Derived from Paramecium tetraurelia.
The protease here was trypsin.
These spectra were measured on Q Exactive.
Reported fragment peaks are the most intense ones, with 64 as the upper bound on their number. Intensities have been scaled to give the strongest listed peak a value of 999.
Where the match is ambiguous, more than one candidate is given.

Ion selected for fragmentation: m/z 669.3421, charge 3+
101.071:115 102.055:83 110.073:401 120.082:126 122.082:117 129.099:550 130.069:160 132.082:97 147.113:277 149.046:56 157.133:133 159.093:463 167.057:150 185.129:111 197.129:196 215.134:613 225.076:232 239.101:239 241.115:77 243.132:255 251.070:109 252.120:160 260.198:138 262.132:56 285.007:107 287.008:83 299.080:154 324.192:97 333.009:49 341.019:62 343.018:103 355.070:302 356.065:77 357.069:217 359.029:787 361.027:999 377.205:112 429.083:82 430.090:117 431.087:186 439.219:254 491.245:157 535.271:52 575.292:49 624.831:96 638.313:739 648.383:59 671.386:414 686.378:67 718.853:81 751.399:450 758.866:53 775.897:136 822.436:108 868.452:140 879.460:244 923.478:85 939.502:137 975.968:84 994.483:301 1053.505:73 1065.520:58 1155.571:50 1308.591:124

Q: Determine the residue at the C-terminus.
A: K, that is, lysine.

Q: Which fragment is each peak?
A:
- 147.113: y1+
- 377.205: y3+
- 491.245: y4+
- 638.313: y5+
- 751.399: y6+
- 822.436: y7+
- 879.460: y8+
- 994.483: y9+
- 1065.520: y10+
- 1308.591: y12+
- 718.853: y13++
- 243.132: b2+
- 130.069: y2-NH3++
- 324.192: b3-H2O+
- 439.219: b4-H2O+
- 923.478: b8-H2O+
- 102.055: a1+
- 120.082: imm. F

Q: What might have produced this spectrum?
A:
  ELVDLKNEADGAIFNTEK, 99%

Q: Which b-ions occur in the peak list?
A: b2.

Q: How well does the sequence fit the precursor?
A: With a calculated m/z of 669.3407, the error comes to +2.0 ppm.